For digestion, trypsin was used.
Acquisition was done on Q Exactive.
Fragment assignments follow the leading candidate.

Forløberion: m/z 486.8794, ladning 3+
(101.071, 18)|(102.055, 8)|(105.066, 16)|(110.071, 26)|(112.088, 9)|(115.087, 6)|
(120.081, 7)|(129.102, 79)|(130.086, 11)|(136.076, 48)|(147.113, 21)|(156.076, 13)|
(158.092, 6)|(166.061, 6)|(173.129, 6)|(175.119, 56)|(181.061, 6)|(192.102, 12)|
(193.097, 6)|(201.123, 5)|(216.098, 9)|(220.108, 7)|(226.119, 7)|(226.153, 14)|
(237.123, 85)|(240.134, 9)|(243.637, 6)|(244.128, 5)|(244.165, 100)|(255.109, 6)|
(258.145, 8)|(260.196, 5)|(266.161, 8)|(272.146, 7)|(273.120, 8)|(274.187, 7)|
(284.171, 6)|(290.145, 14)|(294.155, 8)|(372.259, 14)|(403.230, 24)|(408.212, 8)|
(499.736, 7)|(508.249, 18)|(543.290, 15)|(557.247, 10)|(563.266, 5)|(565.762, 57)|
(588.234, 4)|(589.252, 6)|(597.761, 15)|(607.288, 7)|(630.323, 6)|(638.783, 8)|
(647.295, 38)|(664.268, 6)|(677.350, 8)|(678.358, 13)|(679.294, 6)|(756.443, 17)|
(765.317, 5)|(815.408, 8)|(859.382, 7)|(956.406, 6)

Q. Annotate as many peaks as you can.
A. 175.119 -> y1, 290.145 -> y2, 403.230 -> y3, 607.288 -> y5, 597.761 -> y10^2, 679.294 -> y11^2, 765.317 -> b6, 158.092 -> y1-NH3, 273.120 -> y2-NH3, 543.290 -> y5-CH4SO, 630.323 -> y6-CH4SO, 565.762 -> y10-CH4SO^2, 589.252 -> y10-NH3^2, 647.295 -> y11-CH4SO^2, 237.123 -> a2, 112.088 -> R-NH3 immonium, 136.076 -> Y immonium

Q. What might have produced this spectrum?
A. TYDRDNSGM[Oxidation]IDR
Match confidence: 99%
Also possible: -

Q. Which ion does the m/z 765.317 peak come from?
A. That peak, m/z 765.317, is b6: the first 6 residues (TYDRDN), charge 1+.

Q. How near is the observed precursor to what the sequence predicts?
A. The calculated m/z comes out at 486.8808, for an error of -2.8 ppm.

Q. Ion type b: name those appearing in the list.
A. b6.